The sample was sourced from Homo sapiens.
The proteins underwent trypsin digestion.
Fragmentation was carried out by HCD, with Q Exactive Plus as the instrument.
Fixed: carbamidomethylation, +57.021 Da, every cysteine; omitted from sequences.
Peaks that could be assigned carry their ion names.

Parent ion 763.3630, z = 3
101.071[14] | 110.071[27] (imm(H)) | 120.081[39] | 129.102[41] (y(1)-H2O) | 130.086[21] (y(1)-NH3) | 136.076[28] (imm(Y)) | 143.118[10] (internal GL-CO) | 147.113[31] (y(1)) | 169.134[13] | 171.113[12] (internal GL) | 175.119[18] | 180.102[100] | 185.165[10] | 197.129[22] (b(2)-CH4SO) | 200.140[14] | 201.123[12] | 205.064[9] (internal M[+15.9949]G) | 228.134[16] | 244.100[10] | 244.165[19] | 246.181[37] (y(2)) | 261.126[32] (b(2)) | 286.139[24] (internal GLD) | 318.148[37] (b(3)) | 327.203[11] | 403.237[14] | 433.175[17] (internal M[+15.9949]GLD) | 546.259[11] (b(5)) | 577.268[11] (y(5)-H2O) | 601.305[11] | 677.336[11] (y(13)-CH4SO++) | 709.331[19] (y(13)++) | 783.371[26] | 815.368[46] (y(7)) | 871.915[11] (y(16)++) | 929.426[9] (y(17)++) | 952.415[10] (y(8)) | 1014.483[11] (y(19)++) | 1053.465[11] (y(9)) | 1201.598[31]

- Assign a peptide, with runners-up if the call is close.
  {"IM[+15.9949]GLDLPDGGHLTHGYM[+15.9949]SDVK": 0.99}

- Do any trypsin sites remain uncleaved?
  It has none.